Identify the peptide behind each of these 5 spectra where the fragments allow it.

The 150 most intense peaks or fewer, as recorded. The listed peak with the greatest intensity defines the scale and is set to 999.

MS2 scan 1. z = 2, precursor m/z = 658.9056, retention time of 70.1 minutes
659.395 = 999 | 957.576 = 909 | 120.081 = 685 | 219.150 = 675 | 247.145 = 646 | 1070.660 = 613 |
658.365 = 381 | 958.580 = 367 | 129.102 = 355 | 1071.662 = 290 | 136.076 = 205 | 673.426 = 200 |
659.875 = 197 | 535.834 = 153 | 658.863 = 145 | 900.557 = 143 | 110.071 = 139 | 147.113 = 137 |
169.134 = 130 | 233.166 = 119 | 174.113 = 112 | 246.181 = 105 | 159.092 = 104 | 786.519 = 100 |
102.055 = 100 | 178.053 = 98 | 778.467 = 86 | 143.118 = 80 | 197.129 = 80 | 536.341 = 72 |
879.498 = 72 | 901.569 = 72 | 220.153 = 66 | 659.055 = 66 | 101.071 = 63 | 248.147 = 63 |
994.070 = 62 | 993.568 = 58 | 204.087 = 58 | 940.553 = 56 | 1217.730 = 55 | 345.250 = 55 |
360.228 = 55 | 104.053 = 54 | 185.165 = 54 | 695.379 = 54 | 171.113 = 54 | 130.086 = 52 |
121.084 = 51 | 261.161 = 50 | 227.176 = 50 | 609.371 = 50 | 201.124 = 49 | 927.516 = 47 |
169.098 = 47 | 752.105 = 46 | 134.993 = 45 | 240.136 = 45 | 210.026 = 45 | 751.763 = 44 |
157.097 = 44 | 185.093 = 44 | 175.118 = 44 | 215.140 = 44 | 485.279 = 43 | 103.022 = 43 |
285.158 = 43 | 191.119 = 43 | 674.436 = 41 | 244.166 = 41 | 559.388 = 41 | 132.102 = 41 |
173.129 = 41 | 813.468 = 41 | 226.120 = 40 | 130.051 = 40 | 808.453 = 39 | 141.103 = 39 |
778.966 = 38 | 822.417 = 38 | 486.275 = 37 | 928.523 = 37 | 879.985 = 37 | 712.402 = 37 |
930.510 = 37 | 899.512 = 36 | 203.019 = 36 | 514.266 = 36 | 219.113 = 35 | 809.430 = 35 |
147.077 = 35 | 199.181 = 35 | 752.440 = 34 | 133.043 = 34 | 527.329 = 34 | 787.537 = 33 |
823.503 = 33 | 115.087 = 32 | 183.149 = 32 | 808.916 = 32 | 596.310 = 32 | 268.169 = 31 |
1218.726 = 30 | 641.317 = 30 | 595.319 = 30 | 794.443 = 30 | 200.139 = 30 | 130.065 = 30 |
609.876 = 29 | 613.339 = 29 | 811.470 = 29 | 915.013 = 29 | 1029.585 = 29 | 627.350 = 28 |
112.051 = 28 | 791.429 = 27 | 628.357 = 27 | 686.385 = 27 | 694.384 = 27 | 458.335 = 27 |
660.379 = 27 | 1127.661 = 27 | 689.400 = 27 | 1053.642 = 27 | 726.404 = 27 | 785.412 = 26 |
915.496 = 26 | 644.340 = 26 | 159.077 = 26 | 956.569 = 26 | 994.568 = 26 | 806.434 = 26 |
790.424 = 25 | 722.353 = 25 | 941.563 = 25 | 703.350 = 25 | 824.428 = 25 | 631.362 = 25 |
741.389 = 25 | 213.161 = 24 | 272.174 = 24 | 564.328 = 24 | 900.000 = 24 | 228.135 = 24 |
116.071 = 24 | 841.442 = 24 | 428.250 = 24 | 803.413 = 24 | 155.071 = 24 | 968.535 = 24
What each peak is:
y1: 147.113
y2: 246.181
y3: 345.250
y4: 458.335
y5: 559.388
y6: 673.426
y8: 900.557
y9: 957.576
y10: 1070.660
y10^2: 535.834
y11: 1217.730
y11^2: 609.371
b2: 247.145
b3: 360.228
y1-18: 129.102
y1-17: 130.086
y9-17: 940.553
y10-17: 1053.642
b5-17: 514.266
b6-17: 627.350
b7-17: 741.389
a2: 219.150
int IG-28: 143.118
int IG: 171.113
int LV-28: 185.165
int TL-18: 197.129
int NL-28: 200.139
int LV: 213.161
int TL: 215.140
int NL: 228.135
int FI-28: 233.166
int FI: 261.161
int IGN: 285.158
int NTLV: 428.250
imm F: 120.081
imm F+i: 121.084
a2+i: 220.153
b2+i: 248.147
y11^2+i: 609.876
y8+i: 901.569
y9-17+i: 941.563
y9+i: 958.580
y10+i: 1071.662
y11+i: 1218.726
Match: VFIGNLNTLVVK
ID confidence: 99%
Mods: none; Precursor neutral mass: 1315.797 Da

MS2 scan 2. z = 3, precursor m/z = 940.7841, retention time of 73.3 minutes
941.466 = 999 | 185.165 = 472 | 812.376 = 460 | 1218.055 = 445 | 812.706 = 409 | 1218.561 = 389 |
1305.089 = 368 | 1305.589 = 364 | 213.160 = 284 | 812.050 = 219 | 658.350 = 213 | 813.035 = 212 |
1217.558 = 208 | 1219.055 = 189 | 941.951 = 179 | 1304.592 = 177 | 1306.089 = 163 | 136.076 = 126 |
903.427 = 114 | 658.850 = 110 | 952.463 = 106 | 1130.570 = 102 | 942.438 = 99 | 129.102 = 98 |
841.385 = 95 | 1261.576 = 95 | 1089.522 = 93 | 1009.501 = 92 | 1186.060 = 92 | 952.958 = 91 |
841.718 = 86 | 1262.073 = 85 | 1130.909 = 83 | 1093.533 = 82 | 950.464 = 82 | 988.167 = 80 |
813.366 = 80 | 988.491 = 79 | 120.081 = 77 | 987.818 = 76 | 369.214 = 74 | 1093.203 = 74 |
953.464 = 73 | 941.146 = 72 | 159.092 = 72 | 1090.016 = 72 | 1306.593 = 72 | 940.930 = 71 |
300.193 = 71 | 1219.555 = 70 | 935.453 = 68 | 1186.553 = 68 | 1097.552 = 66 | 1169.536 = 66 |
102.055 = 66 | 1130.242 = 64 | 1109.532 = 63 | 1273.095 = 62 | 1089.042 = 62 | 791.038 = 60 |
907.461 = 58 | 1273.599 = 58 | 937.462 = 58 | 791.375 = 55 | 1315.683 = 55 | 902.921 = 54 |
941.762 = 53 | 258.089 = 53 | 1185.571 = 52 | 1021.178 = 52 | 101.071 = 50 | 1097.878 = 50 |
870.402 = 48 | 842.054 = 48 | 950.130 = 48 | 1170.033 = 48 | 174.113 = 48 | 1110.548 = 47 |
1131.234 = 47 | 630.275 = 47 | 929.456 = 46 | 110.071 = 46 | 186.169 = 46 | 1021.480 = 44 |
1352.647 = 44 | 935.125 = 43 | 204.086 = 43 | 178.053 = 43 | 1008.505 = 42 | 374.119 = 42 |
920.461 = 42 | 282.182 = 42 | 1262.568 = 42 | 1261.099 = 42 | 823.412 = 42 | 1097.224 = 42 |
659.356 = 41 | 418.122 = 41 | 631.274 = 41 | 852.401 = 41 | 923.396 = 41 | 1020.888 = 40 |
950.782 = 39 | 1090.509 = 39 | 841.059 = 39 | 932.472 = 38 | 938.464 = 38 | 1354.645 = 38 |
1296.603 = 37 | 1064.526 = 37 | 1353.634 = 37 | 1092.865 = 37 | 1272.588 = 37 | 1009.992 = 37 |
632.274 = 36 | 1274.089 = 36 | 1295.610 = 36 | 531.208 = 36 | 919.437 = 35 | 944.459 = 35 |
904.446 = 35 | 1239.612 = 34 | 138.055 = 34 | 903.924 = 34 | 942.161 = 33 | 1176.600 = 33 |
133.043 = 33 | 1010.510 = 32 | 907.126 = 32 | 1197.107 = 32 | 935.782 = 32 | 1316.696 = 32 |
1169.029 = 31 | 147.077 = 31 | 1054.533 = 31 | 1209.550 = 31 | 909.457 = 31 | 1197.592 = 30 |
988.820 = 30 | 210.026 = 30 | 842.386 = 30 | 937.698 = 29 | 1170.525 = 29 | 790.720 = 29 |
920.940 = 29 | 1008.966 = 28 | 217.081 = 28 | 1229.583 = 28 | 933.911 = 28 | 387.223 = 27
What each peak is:
y6: 823.412
y7: 937.462
y8: 1008.505
y9: 1109.532
y10: 1295.610
y11: 1352.647
y14^2: 852.401
y15^2: 902.921
y16^2: 952.463
y19^2: 1169.029
y20^2: 1217.558
y22^2: 1304.592
b2: 213.160
b3: 300.193
b4: 387.223
y1-18: 129.102
y7-18: 919.437
y16-64^2: 920.461
y22-64^2: 1272.588
b3-18: 282.182
b4-18: 369.214
a2: 185.165
int PC(cam)C(cam): 418.122
int PC(cam)C(cam)I: 531.208
int PC(cam)C(cam)IV: 630.275
imm E: 102.055
imm C(cam): 133.043
imm Y: 136.076
imm W: 159.092
a2+i: 186.169
y15^2+i: 903.427
y15^2+2i: 903.924
y7+i: 938.464
y16^2+i: 952.958
y16^2+2i: 953.464
y19^2+i: 1169.536
y19^2+2i: 1170.033
y19^2+3i: 1170.525
y20^2+i: 1218.055
y20^2+2i: 1218.561
y20^2+3i: 1219.055
y22-64^2+i: 1273.095
y22-64^2+2i: 1273.599
y22-64^2+3i: 1274.089
y10+i: 1296.603
y22^2+i: 1305.089
y22^2+2i: 1305.589
y22^2+3i: 1306.089
Match: LVSSPC(cam)C(cam)IVTSTYGWTANMERIM(ox)K
ID confidence: 50%
Lower-ranked matches: LVSSPC(cam)C(cam)IVTSTYGWTANM(ox)ERIMK (45%)
Too few site-determining ions to place the modification firmly.
Precursor neutral mass: 2819.330 Da

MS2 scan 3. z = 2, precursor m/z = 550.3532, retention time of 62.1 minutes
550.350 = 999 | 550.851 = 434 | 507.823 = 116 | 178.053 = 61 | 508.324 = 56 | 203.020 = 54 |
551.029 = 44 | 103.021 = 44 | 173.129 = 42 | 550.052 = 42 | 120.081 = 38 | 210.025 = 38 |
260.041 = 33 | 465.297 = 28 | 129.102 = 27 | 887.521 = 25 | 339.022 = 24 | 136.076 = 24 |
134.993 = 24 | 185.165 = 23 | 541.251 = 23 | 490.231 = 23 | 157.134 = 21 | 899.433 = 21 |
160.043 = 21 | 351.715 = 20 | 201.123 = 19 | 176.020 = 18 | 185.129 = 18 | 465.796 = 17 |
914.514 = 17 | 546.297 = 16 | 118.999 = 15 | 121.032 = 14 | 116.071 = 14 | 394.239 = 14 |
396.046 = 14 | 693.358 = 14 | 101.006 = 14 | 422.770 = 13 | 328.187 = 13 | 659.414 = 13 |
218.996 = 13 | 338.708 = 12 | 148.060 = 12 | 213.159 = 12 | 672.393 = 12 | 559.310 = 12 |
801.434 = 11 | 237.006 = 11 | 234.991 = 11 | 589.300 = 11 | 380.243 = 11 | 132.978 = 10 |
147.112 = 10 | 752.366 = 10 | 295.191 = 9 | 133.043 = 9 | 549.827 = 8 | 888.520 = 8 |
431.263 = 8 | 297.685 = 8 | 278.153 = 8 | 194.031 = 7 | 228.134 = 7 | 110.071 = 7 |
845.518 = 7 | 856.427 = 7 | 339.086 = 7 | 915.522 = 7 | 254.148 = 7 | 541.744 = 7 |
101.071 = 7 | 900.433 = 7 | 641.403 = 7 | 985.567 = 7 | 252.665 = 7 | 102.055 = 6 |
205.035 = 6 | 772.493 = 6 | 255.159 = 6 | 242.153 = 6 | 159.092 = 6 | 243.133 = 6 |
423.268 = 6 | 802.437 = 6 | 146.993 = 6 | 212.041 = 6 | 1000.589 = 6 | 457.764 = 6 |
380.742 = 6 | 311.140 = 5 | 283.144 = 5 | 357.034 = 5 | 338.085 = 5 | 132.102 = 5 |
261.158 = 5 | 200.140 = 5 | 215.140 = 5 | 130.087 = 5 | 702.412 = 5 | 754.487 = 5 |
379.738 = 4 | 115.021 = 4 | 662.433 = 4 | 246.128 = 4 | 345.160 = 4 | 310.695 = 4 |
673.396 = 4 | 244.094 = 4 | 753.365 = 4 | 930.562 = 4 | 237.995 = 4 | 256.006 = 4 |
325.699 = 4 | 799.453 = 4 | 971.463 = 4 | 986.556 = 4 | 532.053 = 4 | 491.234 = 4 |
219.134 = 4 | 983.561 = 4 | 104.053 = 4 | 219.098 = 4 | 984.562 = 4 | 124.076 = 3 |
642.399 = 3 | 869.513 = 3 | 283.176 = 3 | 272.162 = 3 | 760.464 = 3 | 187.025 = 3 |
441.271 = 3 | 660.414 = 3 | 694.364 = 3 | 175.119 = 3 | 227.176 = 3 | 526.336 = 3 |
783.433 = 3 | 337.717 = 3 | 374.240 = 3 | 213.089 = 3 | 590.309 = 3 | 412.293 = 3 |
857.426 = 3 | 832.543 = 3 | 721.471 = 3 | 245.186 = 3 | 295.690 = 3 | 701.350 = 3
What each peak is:
y1: 147.112
y2: 261.158
y3: 374.240
y6: 659.414
y7: 772.493
y8: 887.521
y9: 1000.589
b2: 213.159
b3: 328.187
b4: 441.271
y1-18: 129.102
y1-17: 130.087
y6-18: 641.403
y7-18: 754.487
y8-18: 869.513
a2: 185.165
y6+i: 660.414
y8+i: 888.520
Match: VLDIIATINK
ID confidence: 90%
Mods: none; Precursor neutral mass: 1098.692 Da

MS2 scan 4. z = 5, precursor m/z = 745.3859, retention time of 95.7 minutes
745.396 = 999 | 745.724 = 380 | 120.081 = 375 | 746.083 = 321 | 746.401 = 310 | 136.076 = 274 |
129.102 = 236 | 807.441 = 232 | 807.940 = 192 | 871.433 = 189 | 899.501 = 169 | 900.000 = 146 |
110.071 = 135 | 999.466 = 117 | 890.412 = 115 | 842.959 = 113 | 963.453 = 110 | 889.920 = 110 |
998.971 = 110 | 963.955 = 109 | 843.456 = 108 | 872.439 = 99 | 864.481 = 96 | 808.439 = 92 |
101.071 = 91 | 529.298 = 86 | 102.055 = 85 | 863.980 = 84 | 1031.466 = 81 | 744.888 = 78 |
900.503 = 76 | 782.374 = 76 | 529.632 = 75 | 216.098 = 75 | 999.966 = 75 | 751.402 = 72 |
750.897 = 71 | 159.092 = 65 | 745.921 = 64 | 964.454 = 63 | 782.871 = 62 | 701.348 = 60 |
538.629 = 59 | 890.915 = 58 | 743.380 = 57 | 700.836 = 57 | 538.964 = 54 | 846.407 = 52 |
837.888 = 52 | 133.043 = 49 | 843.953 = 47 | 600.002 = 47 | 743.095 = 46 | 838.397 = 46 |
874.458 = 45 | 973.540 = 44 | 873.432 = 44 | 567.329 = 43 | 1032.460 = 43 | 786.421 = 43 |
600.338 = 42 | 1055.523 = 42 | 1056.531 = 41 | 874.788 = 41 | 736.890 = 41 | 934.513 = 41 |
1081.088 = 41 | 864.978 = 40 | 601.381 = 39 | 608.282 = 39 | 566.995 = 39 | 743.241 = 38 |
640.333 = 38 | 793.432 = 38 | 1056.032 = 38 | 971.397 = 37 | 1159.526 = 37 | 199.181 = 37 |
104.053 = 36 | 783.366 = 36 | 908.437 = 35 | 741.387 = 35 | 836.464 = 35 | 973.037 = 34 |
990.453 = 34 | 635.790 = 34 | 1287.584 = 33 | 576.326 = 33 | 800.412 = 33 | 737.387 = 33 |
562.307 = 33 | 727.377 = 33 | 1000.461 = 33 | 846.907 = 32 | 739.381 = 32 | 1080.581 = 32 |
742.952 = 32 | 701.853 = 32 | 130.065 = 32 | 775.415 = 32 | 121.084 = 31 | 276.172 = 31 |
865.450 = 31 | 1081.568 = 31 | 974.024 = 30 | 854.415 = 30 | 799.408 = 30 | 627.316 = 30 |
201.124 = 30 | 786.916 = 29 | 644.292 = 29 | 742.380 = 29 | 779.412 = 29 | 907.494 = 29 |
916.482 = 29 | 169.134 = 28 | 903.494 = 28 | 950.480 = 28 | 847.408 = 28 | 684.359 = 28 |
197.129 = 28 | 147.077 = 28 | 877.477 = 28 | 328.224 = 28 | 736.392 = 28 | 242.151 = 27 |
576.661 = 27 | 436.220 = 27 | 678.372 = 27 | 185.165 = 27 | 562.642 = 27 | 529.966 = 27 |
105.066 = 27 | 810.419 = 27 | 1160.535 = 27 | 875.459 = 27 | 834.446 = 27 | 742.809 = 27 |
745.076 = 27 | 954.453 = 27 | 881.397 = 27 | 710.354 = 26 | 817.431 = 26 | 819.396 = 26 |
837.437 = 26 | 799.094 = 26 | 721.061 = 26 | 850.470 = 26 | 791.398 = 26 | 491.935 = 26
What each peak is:
y5: 627.316
y7: 871.433
y7^2: 436.220
y8: 1031.466
y9: 1159.526
y10: 1287.584
y10^2: 644.292
y11^2: 700.836
y12^2: 782.374
y13^2: 846.407
y14^2: 889.920
y15^2: 963.453
y16^2: 998.971
y17^2: 1055.523
b2: 276.172
b7: 819.396
b13^2: 750.897
b14^2: 807.441
b14^3: 538.629
b15^2: 863.980
b15^3: 576.326
b16^2: 899.501
b16^3: 600.002
b17^2: 973.037
b19^2: 1080.581
y1-18: 129.102
y7-17: 854.415
y10-17^2: 635.790
y13-17^2: 837.888
y14-17^2: 881.397
y15-18^2: 954.453
y16-17^2: 990.453
b13-17^2: 742.380
a7: 791.398
int SQ: 216.098
int LQ: 242.151
imm Q: 101.071
imm E: 102.055
imm H: 110.071
imm F: 120.081
imm C(cam): 133.043
imm Y: 136.076
imm F+i: 121.084
b14^3+i: 538.964
b15^3+i: 576.661
b16^3+i: 600.338
b13^2+i: 751.402
y12^2+i: 782.871
y12^2+2i: 783.366
b14^2+i: 807.940
b14^2+2i: 808.439
y13-17^2+i: 838.397
y13^2+i: 846.907
y13^2+2i: 847.408
b15^2+i: 864.481
b15^2+2i: 864.978
y7+i: 872.439
b16^2+i: 900.000
b16^2+2i: 900.503
y15^2+i: 963.955
y15^2+2i: 964.454
b17^2+i: 973.540
y16^2+i: 999.466
y16^2+2i: 999.966
y16^2+3i: 1000.461
y17^2+i: 1056.032
y17^2+2i: 1056.531
b19^2+i: 1081.088
y9+i: 1160.535
Match: FKDLGEEHFKGLVLIAFSQYLQQC(cam)PFDEHVK
ID confidence: 99%
Mods: carbamidomethylation on C24; Precursor neutral mass: 3721.893 Da

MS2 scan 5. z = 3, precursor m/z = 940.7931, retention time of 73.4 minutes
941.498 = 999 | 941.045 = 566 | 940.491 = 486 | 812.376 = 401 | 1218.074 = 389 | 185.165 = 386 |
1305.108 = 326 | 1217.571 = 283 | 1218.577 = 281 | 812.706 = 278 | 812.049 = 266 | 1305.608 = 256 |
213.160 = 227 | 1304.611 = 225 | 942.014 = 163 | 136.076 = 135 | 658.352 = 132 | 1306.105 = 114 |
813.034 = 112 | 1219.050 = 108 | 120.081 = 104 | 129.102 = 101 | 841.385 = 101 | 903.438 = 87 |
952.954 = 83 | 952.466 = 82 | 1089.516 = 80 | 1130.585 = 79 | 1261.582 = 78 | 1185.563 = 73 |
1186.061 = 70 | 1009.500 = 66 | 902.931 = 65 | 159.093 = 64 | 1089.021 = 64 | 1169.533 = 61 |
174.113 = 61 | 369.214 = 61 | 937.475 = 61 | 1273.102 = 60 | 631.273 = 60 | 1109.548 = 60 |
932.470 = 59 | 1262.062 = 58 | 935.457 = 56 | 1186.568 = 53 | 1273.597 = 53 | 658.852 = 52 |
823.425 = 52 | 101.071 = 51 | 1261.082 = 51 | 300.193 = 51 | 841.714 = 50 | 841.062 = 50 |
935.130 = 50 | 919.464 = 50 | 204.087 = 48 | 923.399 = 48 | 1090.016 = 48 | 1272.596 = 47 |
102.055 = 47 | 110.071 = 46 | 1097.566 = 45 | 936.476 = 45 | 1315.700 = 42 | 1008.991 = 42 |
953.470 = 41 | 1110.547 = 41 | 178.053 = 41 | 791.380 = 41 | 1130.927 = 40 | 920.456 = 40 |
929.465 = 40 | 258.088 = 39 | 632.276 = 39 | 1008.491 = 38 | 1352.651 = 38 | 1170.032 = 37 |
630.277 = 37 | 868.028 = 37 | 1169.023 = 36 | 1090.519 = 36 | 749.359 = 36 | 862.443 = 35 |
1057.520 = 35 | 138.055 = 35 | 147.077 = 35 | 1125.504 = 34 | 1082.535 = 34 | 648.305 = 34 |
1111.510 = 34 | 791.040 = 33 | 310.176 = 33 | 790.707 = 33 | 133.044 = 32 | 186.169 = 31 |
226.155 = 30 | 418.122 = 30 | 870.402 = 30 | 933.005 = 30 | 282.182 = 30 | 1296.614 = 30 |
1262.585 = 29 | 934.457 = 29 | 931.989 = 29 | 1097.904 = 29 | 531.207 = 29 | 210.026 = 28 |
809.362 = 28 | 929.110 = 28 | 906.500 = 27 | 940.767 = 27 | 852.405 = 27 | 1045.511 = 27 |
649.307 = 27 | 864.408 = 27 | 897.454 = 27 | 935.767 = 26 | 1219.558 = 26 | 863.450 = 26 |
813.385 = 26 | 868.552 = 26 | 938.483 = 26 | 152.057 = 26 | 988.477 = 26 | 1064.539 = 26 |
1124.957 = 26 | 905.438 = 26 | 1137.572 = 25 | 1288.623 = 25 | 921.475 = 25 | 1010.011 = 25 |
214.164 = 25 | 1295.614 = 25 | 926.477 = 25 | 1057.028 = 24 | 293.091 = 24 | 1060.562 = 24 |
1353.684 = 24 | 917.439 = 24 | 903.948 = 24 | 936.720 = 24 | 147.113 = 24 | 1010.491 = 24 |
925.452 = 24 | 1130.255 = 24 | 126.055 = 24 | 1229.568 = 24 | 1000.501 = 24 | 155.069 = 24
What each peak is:
y1: 147.113
y6: 823.425
y7: 937.475
y8: 1008.491
y9: 1109.548
y10: 1295.614
y10^2: 648.305
y11: 1352.651
y14^2: 852.405
y15^2: 902.931
y16^2: 952.466
y18^2: 1089.021
y19^2: 1169.023
y20^2: 1217.571
y21^2: 1261.082
y22^2: 1304.611
b2: 213.160
b3: 300.193
b8: 917.439
y1-18: 129.102
y7-18: 919.464
y7-17: 920.456
y12-18^2: 749.359
y17-17^2: 1000.501
y18-64^2: 1057.028
y20-64^2: 1185.563
y22-64^2: 1272.596
b3-18: 282.182
b4-18: 369.214
a2: 185.165
int PC(cam)C(cam): 418.122
int PC(cam)C(cam)I: 531.207
int PC(cam)C(cam)IV: 630.277
imm E: 102.055
imm C(cam): 133.044
imm Y: 136.076
imm W: 159.093
a2+i: 186.169
b2+i: 214.164
y15^2+i: 903.438
y7+i: 938.483
y18^2+i: 1089.516
y18^2+2i: 1090.016
y18^2+3i: 1090.519
y9+i: 1110.547
y19^2+i: 1169.533
y19^2+2i: 1170.032
y20-64^2+i: 1186.061
y20-64^2+2i: 1186.568
y20^2+i: 1218.074
y20^2+2i: 1218.577
y21^2+i: 1261.582
y22-64^2+i: 1273.102
y22-64^2+2i: 1273.597
y10+i: 1296.614
y22^2+i: 1305.108
y22^2+2i: 1305.608
y22^2+3i: 1306.105
Match: LVSSPC(cam)C(cam)IVTSTYGWTANMERIM(ox)K
ID confidence: 65%
Lower-ranked matches: LVSSPC(cam)C(cam)IVTSTYGWTANM(ox)ERIMK (35%)
Too few site-determining ions to place the modification firmly.
Precursor neutral mass: 2819.357 Da

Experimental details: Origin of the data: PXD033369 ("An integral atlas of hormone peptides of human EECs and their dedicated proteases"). The sample material stems from Homo sapiens. The peptides result from digestion with trypsin. The instrument was Orbitrap Exploris 480.